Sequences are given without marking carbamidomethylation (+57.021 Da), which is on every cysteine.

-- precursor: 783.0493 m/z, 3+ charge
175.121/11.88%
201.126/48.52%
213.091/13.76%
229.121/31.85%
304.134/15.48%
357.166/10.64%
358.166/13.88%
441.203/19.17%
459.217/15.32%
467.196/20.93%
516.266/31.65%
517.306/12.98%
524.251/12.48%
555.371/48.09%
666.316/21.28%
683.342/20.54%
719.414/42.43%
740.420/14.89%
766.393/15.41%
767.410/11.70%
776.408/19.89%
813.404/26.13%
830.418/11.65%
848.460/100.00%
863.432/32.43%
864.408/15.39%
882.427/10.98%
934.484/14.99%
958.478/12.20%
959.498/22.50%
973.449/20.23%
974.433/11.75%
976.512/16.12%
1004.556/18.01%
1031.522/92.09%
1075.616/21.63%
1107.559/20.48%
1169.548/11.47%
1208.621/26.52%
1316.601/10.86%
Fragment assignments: y1 +R at 175.121, y5 at 517.306, y8 +GSD at 776.408, y9 +S at 863.432, y10 +A at 934.484, y11 +P at 1031.522, y11++ at 516.266, b5 at 524.251, b7 +AA at 666.316, b8 +F at 813.404, b12 at 1316.601, y10-NH3++ at 459.217, b11-H2O at 1169.548
Best match: SGEHIAAFCLTEPASGSDAASIR, probability 90%
Mods: only the fixed ones | Molecular formula: C98H155N29O36S | Calculated mass: 2346.0910 Da | Matched intensity: 33% | Cleavages seen: 9 of 22 | Protein match: Complex I assembly factor ACAD9, mitochondrial (ACAD9, Q9H845) | Location: 171-193 | Taxon: Homo sapiens | Measured neutral mass: 2346.126 Da | Peptide ends: one end was not made by the enzyme | Residues whose order the peaks leave open: S1-I5, C9-E12, G16-D18, A19-I22

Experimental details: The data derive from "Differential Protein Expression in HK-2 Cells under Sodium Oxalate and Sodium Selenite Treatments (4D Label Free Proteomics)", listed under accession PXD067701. The biological material was derived from Homo sapiens. The proteins were cleaved with trypsin. Measured on Q Exactive (HCD).